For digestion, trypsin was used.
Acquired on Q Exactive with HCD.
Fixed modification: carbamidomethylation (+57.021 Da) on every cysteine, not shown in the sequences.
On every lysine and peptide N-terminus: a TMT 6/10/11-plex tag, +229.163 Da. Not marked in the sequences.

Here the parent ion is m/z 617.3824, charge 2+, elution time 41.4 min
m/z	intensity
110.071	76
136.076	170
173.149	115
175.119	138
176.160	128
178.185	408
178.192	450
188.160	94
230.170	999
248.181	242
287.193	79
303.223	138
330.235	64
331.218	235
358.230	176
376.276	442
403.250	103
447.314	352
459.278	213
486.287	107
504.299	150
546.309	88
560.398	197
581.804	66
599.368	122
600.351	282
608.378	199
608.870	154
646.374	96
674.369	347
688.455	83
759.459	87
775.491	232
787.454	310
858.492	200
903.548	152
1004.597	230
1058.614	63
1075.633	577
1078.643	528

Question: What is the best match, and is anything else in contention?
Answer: TQSQLAK
ID confidence: secure, 99%

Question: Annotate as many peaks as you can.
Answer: {"tag ion": 230.170, "a1": 303.223, "b1": 331.218, "y1": 376.276, "y2": 447.314, "b2": 459.278, "b3": 546.309, "y3": 560.398, "p-H2O++": 608.378, "p-NH3++": 608.870, "a4": 646.374, "b4": 674.369, "y4": 688.455, "a5": 759.459, "y5": 775.491, "b5": 787.454, "b6": 858.492, "y6": 903.548}

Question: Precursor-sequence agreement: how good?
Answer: By calculation the m/z is 617.3820, which means an error of +0.7 ppm.

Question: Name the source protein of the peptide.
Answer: Glutaryl-CoA dehydrogenase, mitochondrial (GCDH, Q92947), residues 36 to 42.